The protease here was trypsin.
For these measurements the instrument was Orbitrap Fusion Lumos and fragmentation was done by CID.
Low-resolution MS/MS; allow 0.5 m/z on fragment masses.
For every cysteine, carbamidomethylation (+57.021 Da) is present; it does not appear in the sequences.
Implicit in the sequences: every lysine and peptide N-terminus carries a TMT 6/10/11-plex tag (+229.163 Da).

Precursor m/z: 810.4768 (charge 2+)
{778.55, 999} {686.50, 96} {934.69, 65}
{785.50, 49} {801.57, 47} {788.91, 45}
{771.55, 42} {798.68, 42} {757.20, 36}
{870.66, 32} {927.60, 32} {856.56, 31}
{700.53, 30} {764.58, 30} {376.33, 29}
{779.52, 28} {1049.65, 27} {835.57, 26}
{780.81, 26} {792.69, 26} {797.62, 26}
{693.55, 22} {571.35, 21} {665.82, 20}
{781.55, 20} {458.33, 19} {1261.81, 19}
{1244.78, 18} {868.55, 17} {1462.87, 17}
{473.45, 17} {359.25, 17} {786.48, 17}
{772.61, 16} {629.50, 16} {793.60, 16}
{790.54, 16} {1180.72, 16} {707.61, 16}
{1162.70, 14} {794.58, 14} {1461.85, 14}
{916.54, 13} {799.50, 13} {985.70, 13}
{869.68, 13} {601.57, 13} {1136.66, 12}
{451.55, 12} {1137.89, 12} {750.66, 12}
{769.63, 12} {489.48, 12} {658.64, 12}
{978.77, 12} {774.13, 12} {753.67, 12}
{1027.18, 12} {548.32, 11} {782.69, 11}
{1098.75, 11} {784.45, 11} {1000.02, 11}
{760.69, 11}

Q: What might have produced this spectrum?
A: EVLDVAAGM(+15.99)IK
P(correct): 99%

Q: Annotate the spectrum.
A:
* 376.33 = y1
* 693.55 = y4
* 764.58 = y5
* 835.57 = y6
* 934.69 = y7
* 1049.65 = y8
* 571.35 = b3
* 686.50 = b4
* 785.50 = b5
* 856.56 = b6
* 927.60 = b7
* 801.57 = precursor-18^2+
* 786.48 = b5 isotope

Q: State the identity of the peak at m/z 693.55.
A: m/z 693.55: y4, the last 4 residues (GMIK), charge 1+.

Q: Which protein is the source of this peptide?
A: Methionine aminopeptidase 1 (METAP1, P53582), residues 148 to 158.

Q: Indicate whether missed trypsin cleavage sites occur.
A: The peptide contains none.

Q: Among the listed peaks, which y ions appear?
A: y1, y4, y5, y6, y7 and y8.